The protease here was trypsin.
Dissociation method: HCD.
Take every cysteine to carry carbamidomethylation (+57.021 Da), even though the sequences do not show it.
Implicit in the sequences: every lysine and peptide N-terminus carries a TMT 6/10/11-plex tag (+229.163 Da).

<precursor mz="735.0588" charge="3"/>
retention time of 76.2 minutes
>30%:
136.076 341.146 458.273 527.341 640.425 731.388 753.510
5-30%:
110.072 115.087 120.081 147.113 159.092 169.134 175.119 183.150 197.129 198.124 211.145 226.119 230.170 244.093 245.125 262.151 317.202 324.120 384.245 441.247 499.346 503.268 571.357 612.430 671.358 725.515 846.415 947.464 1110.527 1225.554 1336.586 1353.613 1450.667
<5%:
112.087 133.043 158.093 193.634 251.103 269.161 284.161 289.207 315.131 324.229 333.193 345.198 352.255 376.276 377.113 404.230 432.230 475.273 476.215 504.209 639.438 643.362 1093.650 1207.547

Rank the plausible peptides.
SPLILPQDYTDCLPVSR - confident, 99%

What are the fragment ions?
{"immonium R-NH3": 112.087, "immonium C(cam)": 133.043, "immonium Y": 136.076, "y1-NH3": 158.093, "internal PV-CO": 169.134, "y1": 175.119, "internal PL-CO": 183.150, "internal PV": 197.129, "internal PQ-CO": 198.124, "internal PL": 211.145, "internal PQ": 226.119, "cleaved tag": 230.170, "internal QD": 244.093, "y2-NH3": 245.125, "y2": 262.151, "internal PVS": 284.161, "a1": 289.207, "b1": 317.202, "internal PLI": 324.229, "internal PQD": 341.146, "internal TDC": 377.113, "y4-NH3": 441.247, "y4": 458.273, "a3": 499.346, "internal PQDY": 504.209, "b3": 527.341, "y5": 571.357, "a4": 612.430, "b4": 640.425, "a5": 725.515, "y6": 731.388, "b5": 753.510, "y7": 846.415, "y8": 947.464, "b8": 1093.650, "y9": 1110.527, "y10-H2O": 1207.547, "y10": 1225.554, "y11-NH3": 1336.586, "y11": 1353.613, "y12": 1450.667}